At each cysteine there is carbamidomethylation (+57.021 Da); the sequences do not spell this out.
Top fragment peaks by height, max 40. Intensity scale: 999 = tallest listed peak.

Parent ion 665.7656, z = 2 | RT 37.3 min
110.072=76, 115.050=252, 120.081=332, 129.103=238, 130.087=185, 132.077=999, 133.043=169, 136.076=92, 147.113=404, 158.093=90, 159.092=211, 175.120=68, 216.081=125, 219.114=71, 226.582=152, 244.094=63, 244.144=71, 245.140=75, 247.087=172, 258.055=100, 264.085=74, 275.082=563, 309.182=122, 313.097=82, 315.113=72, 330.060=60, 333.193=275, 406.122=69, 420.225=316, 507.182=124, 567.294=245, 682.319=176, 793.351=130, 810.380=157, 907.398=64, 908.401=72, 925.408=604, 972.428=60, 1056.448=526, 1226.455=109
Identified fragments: y1 +K = 147.113; y2 +W = 333.193; y3 +S = 420.225; y4 +F = 567.294; y5 +D = 682.319; y6 +Q = 810.380; y7 +D = 925.408; y8 +M = 1056.448; b2 +NC = 275.082; b3 +M = 406.122; y1-H2O = 129.103; y1-NH3 = 130.087; y6-NH3 = 793.351; y7-H2O = 907.398; b2-NH3 = 258.055; a2 = 247.087; internal DQ = 244.094; immonium F = 120.081; immonium C(cam) = 133.043; immonium W = 159.092; y7-H2O isotope = 908.401
Assignment: NCMDQDFSWK
Posterior probability: 0.99
Molecular formula: C56H79N15O19S2 | Monoisotopic mass: 1329.5118 Da | Mass error: +3.6 ppm | Explained intensity: 65% | Cleavages seen: 8 of 9 | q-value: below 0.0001 | Residues the ladder does not order: N1-C2

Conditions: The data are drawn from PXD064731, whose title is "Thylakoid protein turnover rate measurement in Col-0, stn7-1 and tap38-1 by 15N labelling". The analysed material came from Arabidopsis thaliana. Sample conditions: strain: Col-0; genotype: wild type; treatment: 15N metabolic labelling. Proteins were subjected to digestion with trypsin. Fragmentation: HCD; instrument: Orbitrap Exploris 240.